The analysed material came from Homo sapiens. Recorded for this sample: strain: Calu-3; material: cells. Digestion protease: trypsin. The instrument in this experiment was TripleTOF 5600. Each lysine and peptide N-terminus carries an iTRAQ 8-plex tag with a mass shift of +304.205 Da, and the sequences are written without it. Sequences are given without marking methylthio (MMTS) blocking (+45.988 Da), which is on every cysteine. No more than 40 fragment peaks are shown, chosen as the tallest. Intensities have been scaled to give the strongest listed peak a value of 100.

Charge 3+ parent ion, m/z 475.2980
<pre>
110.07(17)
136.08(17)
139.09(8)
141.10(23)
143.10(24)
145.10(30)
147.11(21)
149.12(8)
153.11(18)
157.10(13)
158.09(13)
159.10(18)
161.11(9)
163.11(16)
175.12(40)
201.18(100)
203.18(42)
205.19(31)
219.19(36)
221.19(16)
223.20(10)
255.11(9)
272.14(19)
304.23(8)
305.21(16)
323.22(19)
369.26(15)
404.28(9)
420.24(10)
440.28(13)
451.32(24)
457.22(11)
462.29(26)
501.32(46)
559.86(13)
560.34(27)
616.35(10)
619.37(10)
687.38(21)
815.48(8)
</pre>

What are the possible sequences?
KADLVNR [strong]

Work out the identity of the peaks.
y4 501.32 | y1 175.12 | b3^2+ 462.29 | y6 687.38 | y2-NH3 272.14 | cleaved tag 305.21 | b1^2+ 369.26 | b5-NH3^2+ 559.86 | y1-NH3 158.09 | y5 616.35

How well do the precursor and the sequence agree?
Against the calculated m/z of 475.2996, the error is -3.3 ppm.